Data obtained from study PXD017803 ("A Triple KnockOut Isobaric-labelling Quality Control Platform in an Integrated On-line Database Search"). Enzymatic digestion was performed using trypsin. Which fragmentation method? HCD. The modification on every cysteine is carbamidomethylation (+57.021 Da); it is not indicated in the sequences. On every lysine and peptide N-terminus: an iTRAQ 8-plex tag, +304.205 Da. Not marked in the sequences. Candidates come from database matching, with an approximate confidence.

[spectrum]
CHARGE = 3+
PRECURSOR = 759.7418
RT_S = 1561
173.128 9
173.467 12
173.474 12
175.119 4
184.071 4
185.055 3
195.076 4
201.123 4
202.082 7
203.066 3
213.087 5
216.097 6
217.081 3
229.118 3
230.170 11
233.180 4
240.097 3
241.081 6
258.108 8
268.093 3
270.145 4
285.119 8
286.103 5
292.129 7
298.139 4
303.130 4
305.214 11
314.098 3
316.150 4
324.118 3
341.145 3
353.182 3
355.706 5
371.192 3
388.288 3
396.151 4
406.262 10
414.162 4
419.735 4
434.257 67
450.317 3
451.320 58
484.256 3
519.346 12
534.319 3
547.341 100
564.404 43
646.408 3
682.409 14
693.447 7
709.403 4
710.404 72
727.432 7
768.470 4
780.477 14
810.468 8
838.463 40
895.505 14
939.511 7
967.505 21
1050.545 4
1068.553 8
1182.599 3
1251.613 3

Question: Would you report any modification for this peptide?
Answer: Nope.

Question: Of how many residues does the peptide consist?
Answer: The peptide has 14 residues.

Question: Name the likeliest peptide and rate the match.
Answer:
  ELYQETNSLDSELK [0.99]

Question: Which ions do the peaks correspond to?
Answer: internal SL-CO = 173.128 | internal NS-H2O = 184.071 | internal DS-H2O = 185.055 | internal SL = 201.123 | internal NS = 202.082 | internal DS = 203.066 | internal TN = 216.097 | internal SE = 217.081 | internal LD = 229.118 | internal QE-H2O = 240.097 | internal QE = 258.108 | internal TNS-H2O = 285.119 | internal YQ = 292.129 | internal SLD-H2O = 298.139 | internal TNS = 303.130 | tag ion = 305.214 | internal SLD = 316.150 | a1 = 406.262 | b1 = 434.257 | y1 = 451.320 | a2 = 519.346 | b2 = 547.341 | y2 = 564.404 | a3 = 682.409 | y3 = 693.447 | b3 = 710.404 | y4 = 780.477 | a4 = 810.468 | b4 = 838.463 | y5 = 895.505 | a5 = 939.511 | b5 = 967.505 | b6-H2O = 1050.545 | b6 = 1068.553 | b7 = 1182.599 | b8-H2O = 1251.613

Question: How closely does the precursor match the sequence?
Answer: Calculated m/z: 759.7405; error: +1.7 ppm.

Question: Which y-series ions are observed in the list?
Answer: y1, y2, y3, y4 and y5.

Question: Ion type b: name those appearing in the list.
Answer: b1, b2, b3, b4, b5, b6 and b7.

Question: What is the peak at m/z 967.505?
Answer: Peak at m/z 967.505, assigned b5: the first 5 residues (ELYQE), charge 1+.